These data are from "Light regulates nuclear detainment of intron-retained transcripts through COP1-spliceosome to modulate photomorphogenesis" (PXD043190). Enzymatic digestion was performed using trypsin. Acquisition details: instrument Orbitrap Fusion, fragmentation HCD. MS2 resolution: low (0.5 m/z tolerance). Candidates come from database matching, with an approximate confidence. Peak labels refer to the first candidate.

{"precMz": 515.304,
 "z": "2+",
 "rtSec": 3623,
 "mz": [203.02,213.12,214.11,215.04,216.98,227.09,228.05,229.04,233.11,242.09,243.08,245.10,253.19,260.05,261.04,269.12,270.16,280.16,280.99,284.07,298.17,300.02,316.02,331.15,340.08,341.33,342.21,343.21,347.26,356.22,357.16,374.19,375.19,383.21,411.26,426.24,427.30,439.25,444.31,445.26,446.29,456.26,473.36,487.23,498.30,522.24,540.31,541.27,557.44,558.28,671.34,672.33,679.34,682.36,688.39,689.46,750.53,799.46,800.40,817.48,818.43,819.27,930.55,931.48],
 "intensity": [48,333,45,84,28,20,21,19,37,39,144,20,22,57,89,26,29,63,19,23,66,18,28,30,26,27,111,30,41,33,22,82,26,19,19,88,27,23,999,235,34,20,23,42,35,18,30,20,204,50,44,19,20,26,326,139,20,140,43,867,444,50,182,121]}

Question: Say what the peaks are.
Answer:
213.12	b2
243.08	y2-NH3
342.21	b3
347.26	y3
426.24	y4-H2O
444.31	y4
445.26	y4 iso1
473.36	b4
540.31	y5-NH3
557.44	y5
558.28	y5 iso1
671.34	y6-NH3
672.33	y6-NH3 iso1
688.39	y6
689.46	y6 iso1
799.46	y7-H2O
817.48	y7
818.43	y7 iso1
930.55	y8
931.48	y8 iso1

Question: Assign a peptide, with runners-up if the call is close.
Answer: VLEMIPSLK
P(correct): 99%
Other possibilities: n/a

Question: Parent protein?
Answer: DnaJ protein ERDJ2B (ERDJ2B, F4JIN3), residues 441 to 449; it is shared, with other genes numbering 3.

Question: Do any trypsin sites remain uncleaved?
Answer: No.